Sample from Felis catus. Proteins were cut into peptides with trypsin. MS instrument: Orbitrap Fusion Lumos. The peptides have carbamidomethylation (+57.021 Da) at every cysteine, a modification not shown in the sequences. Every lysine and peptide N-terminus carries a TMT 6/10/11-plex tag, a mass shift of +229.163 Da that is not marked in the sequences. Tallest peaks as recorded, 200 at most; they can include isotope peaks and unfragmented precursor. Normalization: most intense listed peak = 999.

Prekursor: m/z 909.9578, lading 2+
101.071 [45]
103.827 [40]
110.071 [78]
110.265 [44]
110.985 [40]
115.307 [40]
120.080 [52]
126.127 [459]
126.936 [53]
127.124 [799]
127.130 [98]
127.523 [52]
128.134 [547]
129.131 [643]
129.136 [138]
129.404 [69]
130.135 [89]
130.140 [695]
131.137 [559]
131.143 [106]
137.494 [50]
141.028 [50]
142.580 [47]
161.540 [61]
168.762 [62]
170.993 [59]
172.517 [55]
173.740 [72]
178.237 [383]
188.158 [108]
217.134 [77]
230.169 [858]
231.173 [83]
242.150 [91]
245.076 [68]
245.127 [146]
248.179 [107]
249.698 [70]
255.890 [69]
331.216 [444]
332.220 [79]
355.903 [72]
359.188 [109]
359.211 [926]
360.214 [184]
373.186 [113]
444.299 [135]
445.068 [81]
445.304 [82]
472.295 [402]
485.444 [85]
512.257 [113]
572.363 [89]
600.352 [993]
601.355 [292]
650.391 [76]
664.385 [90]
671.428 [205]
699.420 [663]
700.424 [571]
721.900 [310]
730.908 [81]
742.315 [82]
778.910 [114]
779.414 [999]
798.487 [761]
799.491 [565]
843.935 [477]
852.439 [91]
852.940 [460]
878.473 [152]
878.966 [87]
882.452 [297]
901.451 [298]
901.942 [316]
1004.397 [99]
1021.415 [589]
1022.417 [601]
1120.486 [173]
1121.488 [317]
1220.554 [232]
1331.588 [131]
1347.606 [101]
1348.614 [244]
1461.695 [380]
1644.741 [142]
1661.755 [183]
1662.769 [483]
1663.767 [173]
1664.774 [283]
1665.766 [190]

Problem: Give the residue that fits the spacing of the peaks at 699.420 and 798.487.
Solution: Measured gap 99.067 versus residue mass 99.068: a match to valine (V).

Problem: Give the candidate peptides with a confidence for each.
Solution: EIQVVPFQRDDED
Assignment confidence: confident

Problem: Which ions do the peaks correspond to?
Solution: [(600.352, "b3"), (359.211, "b1"), (230.169, "cleaved tag"), (127.124, "reporter"), (798.487, "b5"), (130.140, "reporter"), (699.420, "b4"), (129.131, "reporter"), (1022.417, "y8+i"), (1021.415, "y8"), (700.424, "b4+i"), (799.491, "b5+i"), (131.137, "reporter"), (128.134, "reporter"), (126.127, "reporter"), (331.216, "a1"), (472.295, "b2"), (601.355, "b3+i"), (671.428, "a4"), (360.214, "b1+i"), (1120.486, "y9"), (129.136, "reporter"), (444.299, "a2"), (778.910, "b11²⁺"), (373.186, "internal-PFQ"), (131.143, "reporter"), (1347.606, "y11"), (1004.397, "y8-NH3"), (127.130, "reporter"), (572.363, "a3"), (130.135, "reporter"), (231.173, "cleaved tag+i"), (445.304, "a2+i"), (332.220, "a1+i"), (245.076, "y2-H2O"), (120.080, "F immonium"), (101.071, "Q immonium")]

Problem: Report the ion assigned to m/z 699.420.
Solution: At m/z 699.420: b4, corresponding to the first 4 residues (EIQV), charge 1+.

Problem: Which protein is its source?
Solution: Inositol-1-monophosphatase (IMPA1, A0ABI7W7E2), residues 305 to 317.

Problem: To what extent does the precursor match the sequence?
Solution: m/z calculated: 909.9572. Resulting error: +0.7 ppm.

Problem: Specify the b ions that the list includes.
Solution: b1, b2, b3, b4, b5 and b11.